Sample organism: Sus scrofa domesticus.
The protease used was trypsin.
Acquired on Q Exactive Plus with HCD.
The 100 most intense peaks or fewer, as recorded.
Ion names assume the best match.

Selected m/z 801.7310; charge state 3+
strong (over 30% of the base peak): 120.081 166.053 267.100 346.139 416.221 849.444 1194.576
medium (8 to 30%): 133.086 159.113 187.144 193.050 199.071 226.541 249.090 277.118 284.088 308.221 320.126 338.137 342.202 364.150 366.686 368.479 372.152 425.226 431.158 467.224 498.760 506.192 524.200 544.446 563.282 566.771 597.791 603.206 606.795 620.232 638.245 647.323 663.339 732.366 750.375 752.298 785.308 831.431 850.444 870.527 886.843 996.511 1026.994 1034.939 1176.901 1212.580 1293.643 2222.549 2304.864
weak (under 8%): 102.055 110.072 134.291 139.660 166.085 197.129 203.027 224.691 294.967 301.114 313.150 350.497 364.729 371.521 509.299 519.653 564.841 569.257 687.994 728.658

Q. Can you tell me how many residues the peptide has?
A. 22 residues.

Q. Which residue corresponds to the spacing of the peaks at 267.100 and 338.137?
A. Gap of 71.037 observed, consistent with residue mass 71.037 for alanine (A).

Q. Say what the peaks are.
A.
166.05: y1
267.10: y2
338.14: y3
524.20: y5
638.25: y6
467.22: b4
663.34: b6
750.38: b7
849.44: b8
425.23: b8²⁺
996.51: b9
498.76: b9²⁺
563.28: b10²⁺
1212.58: b11
606.80: b11²⁺
249.09: y2-H2O
320.13: y3-H2O
506.19: y5-H2O
620.23: y6-H2O
732.37: b7-H2O
366.69: b7-H2O²⁺
831.43: b8-H2O
416.22: b8-H2O²⁺
1194.58: b11-H2O
597.79: b11-H2O²⁺
1293.64: b12-H2O
647.32: b12-H2O²⁺
197.13: internal-PV
277.12: internal-FE
301.11: internal-NGE
342.20: internal-IDI
346.14: internal-FES-H2O
364.15: internal-FES
372.15: internal-NGEA
102.06: imm(E)
110.07: imm(H)
120.08: imm(F)
850.44: b8+i

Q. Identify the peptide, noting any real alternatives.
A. {"HTDLPVSVFESVIDIINGEATM(ox)": "confident, 99%"}

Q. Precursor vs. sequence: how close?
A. theoretical_mz=801.7298; error=+1.5 ppm.

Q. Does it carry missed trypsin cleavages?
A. No, none.